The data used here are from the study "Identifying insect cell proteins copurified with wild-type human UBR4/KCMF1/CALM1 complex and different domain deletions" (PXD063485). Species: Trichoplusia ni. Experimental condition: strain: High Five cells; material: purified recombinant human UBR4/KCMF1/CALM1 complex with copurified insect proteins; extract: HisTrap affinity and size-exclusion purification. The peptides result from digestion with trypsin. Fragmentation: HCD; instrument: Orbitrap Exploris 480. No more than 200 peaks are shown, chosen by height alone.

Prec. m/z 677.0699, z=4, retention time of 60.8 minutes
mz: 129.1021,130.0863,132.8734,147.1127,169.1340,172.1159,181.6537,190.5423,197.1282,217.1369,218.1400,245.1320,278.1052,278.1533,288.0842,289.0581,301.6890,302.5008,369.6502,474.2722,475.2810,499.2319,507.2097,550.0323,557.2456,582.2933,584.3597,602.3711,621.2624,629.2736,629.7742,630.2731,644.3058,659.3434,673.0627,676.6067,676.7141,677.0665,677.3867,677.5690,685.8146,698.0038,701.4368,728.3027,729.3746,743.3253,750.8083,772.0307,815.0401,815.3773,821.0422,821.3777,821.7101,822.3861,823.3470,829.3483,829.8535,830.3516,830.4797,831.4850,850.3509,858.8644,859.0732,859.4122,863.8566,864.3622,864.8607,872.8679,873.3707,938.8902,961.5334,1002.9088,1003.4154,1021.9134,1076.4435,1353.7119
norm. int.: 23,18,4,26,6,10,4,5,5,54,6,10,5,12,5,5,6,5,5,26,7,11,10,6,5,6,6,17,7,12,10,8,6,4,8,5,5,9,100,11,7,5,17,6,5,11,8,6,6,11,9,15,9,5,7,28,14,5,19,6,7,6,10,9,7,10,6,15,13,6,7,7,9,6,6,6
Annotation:
129.1021: y1-18
130.0863: y1-17
147.1127: y1
169.1340: internal-PV-28
197.1282: internal-PV
217.1369: a2
218.1400: a2 isotope
245.1320: b2
278.1533: y2
288.0842: internal-N[+0.9840]GD
301.6890: y5^2+
474.2722: y4
499.2319: b8^2+
582.2933: y10^2+
602.3711: y5
629.2736: b10^2+
629.7742: b10^2+ isotope
630.2731: b10^2+ 2nd isotope
644.3058: y22^4+
677.0665: parent^4+
685.8146: b11^2+
701.4368: y6
743.3253: b12^2+
821.0422: y21^3+
821.3777: y21^3+ isotope
821.7101: y21^3+ 2nd isotope
829.3483: b14^2+
829.8535: b14^2+ isotope
830.3516: b14^2+ 2nd isotope
830.4797: y7
831.4850: y7 isotope
863.8566: b15-18^2+
864.3622: b15-17^2+
864.8607: b15-17^2+ isotope
872.8679: b15^2+
873.3707: b15^2+ isotope
1002.9088: b17^2+
1003.4154: b17^2+ isotope
Peptide matches:
#1 MIENERHSMELN[+0.9840]GDSMEVKPVMK, probability 90%
Theoretical neutral mass: 2704.2329 Da
Precursor error: +6.5 ppm
Matched intensity: 59%
Bonds covered: 15 of 22
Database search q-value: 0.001
From protein: Sin3 histone deacetylase corepressor complex component SDS3 isoform X1 (LOC113508796, A0A7E5X3A2)
Protein positions: 170-192
Stretches of unproven order: E3-S8, M9-E10, P20-V21